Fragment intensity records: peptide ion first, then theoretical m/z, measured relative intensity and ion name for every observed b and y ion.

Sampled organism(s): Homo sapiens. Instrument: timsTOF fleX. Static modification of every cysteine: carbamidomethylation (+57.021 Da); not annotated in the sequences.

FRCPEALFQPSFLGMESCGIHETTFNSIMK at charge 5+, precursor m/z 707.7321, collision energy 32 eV
[278.15, 52][y(2)] [304.18, 13][b(2)] [381.17, 33][b(6)^2] [437.72, 28][b(7)^2]
[464.21, 21][b(3)] [478.27, 36][y(4)] [511.25, 50][b(8)^2] [575.28, 63][b(9)^2]
[592.31, 4][y(5)] [604.29, 38][y(10)^2] [667.32, 39][b(11)^2] [689.35, 26][y(12)^2]
[690.30, 11][b(5)] [739.38, 26][y(6)] [740.86, 54][b(12)^2] [761.34, 42][b(6)]
[769.36, 39][y(13)^2] [797.40, 43][b(13)^2] [812.88, 45][y(14)^2] [825.91, 14][b(14)^2]
[840.43, 23][y(7)] [874.42, 59][b(7)] [877.40, 100][y(15)^2] [941.48, 18][y(8)]
[942.92, 44][y(16)^2] [971.43, 70][y(17)^2] [1021.49, 22][b(8)] [1070.52, 17][y(9)]
[1101.51, 50][y(19)^2] [1149.55, 31][b(9)] [1193.55, 20][y(21)^2] [1207.58, 27][y(10)]
[1480.70, 25][b(12)] [1624.75, 22][y(14)]

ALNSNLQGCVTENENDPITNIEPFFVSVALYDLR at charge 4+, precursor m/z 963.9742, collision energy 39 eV
[288.20, 32][y(2)] [386.20, 83][b(4)] [403.23, 54][y(3)] [500.25, 8][b(5)]
[566.29, 100][y(4)] [613.33, 43][b(6)] [679.38, 70][y(5)] [713.89, 77][y(12)^2]
[741.39, 77][b(7)] [750.41, 94][y(6)] [778.41, 45][y(13)^2] [798.41, 31][b(8)]
[849.48, 42][y(7)] [891.97, 8][y(15)^2] [936.51, 85][y(8)] [958.44, 68][b(9)]
[1035.58, 23][y(9)] [1047.57, 48][y(18)^2] [1057.51, 62][b(10)] [1158.56, 60][b(11)]
[1287.60, 35][b(12)] [1329.72, 47][y(11)] [1398.69, 49][y(24)^2] [1426.77, 40][y(12)]
[1644.73, 20][b(15)]

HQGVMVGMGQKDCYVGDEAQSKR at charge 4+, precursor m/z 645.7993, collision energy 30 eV
[295.17, 41][y(5)^2] [359.70, 78][y(6)^2] [422.21, 63][b(4)] [445.72, 67][y(8)^2]
[518.30, 49][y(4)] [589.34, 44][y(5)] [714.81, 100][b(13)^2] [718.38, 38][y(6)]
[833.41, 34][y(7)] [890.43, 54][y(8)] [931.90, 59][b(17)^2] [936.42, 73][y(16)^2]
[989.50, 80][y(9)] [996.42, 81][b(18)^2]

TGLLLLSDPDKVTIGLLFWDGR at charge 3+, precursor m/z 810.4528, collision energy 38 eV
[232.14, 16][y(2)] [272.16, 10][b(3)] [340.66, 6][y(5)^2] [347.17, 23][y(3)]
[385.24, 49][b(4)] [397.20, 13][y(6)^2] [453.75, 14][y(7)^2] [482.26, 4][y(8)^2]
[498.33, 33][b(5)] [533.25, 79][y(4)] [538.80, 7][y(9)^2] [577.33, 9][b(11)^2]
[589.32, 7][y(10)^2] [611.41, 40][b(6)] [626.86, 14][b(12)^2] [677.38, 24][b(13)^2]
[680.32, 82][y(5)] [698.44, 26][b(7)] [702.90, 5][y(12)^2] [733.93, 20][b(14)^2]
[760.42, 4][y(13)^2] [762.44, 69][b(15)^2] [793.40, 98][y(6)] [808.94, 24][y(14)^2]
[813.47, 14][b(8)] [818.98, 34][b(16)^2] [866.46, 19][y(15)^2] [875.52, 12][b(17)^2]
[906.48, 26][y(7)] [909.97, 38][y(16)^2] [910.52, 2][b(9)] [949.06, 5][b(18)^2]
[963.50, 100][y(8)] [966.51, 47][y(17)^2] [1023.06, 49][y(18)^2] [1025.55, 2][b(10)]
[1042.10, 8][b(19)^2] [1076.59, 49][y(9)] [1079.60, 29][y(19)^2] [1136.14, 7][y(20)^2]
[1153.65, 13][b(11)] [1164.65, 5][y(21)^2] [1177.64, 11][y(10)] [1252.71, 13][b(12)]
[1276.70, 1][y(11)] [1353.76, 11][b(13)] [1404.80, 2][y(12)] [1466.85, 3][b(14)]
[1523.87, 6][b(15)] [1616.88, 3][y(14)] [1636.95, 4][b(16)]

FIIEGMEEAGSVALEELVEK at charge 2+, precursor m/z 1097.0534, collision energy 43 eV
[276.16, 61][y(2)] [374.24, 58][b(3)] [488.31, 27][y(4)] [503.29, 100][b(4)]
[560.31, 91][b(5)] [617.35, 63][y(5)] [691.35, 42][b(6)] [746.39, 23][y(6)]
[820.39, 45][b(7)] [859.48, 27][y(7)] [930.51, 45][y(8)] [949.43, 57][b(8)]
[1020.47, 19][b(9)] [1029.58, 22][y(9)] [1077.49, 81][b(10)] [1116.61, 29][y(10)]
[1164.52, 19][b(11)] [1173.64, 53][y(11)] [1244.67, 42][y(12)] [1263.59, 64][b(12)]
[1334.63, 44][b(13)] [1373.72, 9][y(13)] [1447.71, 58][b(14)] [1502.76, 54][y(14)]
[1633.80, 7][y(15)]

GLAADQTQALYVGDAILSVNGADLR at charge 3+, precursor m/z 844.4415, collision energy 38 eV
[288.20, 25][y(2)] [313.19, 35][b(4)] [372.70, 5][y(7)^2] [403.23, 15][y(3)]
[472.76, 26][y(9)^2] [529.30, 22][y(10)^2] [531.29, 26][y(5)] [556.27, 24][b(6)]
[564.82, 46][y(11)^2] [645.33, 45][y(6)] [657.32, 22][b(7)] [744.40, 46][y(7)]
[781.91, 29][y(15)^2] [785.38, 20][b(8)] [831.43, 100][y(8)] [856.42, 20][b(9)]
[944.52, 60][y(9)] [969.50, 12][b(10)] [1052.56, 27][y(20)^2] [1128.64, 10][y(11)]
[1132.56, 35][b(11)] [1231.63, 16][b(12)] [1243.66, 26][y(12)] [1288.65, 15][b(13)]
[1300.69, 4][y(13)] [1474.72, 12][b(15)]